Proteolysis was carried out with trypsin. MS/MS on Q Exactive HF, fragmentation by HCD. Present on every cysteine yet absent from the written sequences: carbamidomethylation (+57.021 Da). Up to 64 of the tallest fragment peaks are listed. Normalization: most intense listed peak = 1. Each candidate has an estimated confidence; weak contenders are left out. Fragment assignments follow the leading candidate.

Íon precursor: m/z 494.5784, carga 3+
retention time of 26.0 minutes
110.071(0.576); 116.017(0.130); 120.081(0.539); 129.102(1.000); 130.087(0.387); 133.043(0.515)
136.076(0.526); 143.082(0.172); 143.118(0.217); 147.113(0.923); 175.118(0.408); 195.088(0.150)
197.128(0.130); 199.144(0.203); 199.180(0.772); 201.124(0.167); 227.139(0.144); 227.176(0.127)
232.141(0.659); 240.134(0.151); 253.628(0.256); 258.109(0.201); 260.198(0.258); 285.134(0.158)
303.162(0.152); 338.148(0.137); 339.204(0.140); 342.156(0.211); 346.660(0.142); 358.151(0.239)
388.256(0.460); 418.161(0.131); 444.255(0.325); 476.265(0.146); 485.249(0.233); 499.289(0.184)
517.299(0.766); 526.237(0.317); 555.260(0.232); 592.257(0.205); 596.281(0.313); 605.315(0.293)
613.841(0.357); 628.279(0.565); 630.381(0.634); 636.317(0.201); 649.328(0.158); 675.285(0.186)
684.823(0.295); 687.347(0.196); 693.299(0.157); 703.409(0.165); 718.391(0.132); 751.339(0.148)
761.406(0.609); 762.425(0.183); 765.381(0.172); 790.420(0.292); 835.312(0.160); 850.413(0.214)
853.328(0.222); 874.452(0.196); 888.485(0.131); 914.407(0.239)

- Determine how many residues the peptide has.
  12 residues long.

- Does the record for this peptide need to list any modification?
  Yes. Mods: oxidation on M9.

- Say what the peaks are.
  - y1 +R, 175.118
- y5, 636.317
- y6 +D, 751.339
- y7 +Y, 914.407
- y8(2+) +H, 526.237
- y10(2+) +FG, 628.279
- y11(2+) +L, 684.823
- b2 +LL, 227.176
- y4-CH4SO, 444.255
- y6-CH4SO, 687.347
- y10-CH4SO(2+), 596.281
- a2, 199.180
- int. FGH, 342.156
- int. GHY, 358.151
- H immonium, 110.071
- F immonium, 120.081
- Y immonium, 136.076

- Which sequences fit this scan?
  LLFGHYDQM[Oxidation]VSR (confidence 0.99)

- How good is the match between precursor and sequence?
  Expected m/z 494.5784; deviation +0.1 ppm.

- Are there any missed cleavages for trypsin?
  Missed cleavages: none.